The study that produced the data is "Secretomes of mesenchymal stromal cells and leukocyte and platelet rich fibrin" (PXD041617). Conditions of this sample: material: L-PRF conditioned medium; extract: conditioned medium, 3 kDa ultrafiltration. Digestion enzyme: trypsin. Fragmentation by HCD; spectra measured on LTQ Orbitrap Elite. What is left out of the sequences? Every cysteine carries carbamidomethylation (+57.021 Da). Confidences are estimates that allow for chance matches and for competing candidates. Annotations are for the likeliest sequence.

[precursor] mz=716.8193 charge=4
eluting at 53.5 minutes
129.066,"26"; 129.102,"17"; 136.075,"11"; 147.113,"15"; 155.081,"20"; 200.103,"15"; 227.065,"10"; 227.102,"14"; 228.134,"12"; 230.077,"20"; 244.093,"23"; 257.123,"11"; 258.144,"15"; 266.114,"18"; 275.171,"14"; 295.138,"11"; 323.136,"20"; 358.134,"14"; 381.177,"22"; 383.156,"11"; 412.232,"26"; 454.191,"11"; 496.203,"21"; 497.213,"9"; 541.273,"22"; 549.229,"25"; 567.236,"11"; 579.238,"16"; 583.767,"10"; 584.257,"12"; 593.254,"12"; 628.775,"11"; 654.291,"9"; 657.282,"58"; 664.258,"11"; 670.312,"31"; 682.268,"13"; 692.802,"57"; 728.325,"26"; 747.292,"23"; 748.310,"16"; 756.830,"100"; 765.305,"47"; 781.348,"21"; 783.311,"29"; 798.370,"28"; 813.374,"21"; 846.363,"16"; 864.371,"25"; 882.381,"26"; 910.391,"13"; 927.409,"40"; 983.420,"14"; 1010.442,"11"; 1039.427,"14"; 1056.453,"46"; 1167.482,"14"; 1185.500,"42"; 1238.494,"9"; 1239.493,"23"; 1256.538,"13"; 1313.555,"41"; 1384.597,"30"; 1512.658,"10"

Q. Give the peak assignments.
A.
m/z 147.113: y1+
m/z 275.171: y2+
m/z 412.232: y3+
m/z 541.273: y4+
m/z 670.312: y5+
m/z 798.370: y6+
m/z 927.409: y7+
m/z 1056.453: y8+
m/z 1185.500: y9+
m/z 593.254: y9++
m/z 1256.538: y10+
m/z 628.775: y10++
m/z 1313.555: y11+
m/z 657.282: y11++
m/z 1384.597: y12+
m/z 692.802: y12++
m/z 728.325: y13++
m/z 1512.658: y14+
m/z 756.830: y14++
m/z 813.374: y15++
m/z 567.236: b6+
m/z 682.268: b7+
m/z 783.311: b8+
m/z 882.381: b9+
m/z 1010.442: b10+
m/z 129.102: y1-H2O+
m/z 258.144: y2-NH3+
m/z 781.348: y6-NH3+
m/z 910.391: y7-NH3+
m/z 1039.427: y8-NH3+
m/z 1167.482: y9-H2O+
m/z 748.310: y14-NH3++
m/z 983.420: y18-NH3++
m/z 266.114: b3-H2O+
m/z 323.136: b4-H2O+
m/z 549.229: b6-H2O+
m/z 664.258: b7-H2O+
m/z 765.305: b8-H2O+
m/z 864.371: b9-H2O+
m/z 129.066: internal GA
m/z 155.081: internal GP
m/z 200.103: internal GAA
m/z 227.102: internal PE
m/z 228.134: internal VQ
m/z 230.077: internal DN
m/z 244.093: internal QD
m/z 257.123: internal GAAG
m/z 358.134: internal QDN
m/z 381.177: internal PGPE
m/z 496.203: internal PGPED

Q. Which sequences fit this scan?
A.
1. EGPGPEDTVQDNLGAAGAEEEQEEHQK: almost certain, 99%

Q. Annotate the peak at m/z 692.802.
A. The annotation at m/z 692.802 is y12++, which stands for the last 12 residues (AGAEEEQEEHQK), charge 2+.

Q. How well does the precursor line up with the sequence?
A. By calculation the m/z is 716.8168, which means an error of +3.5 ppm.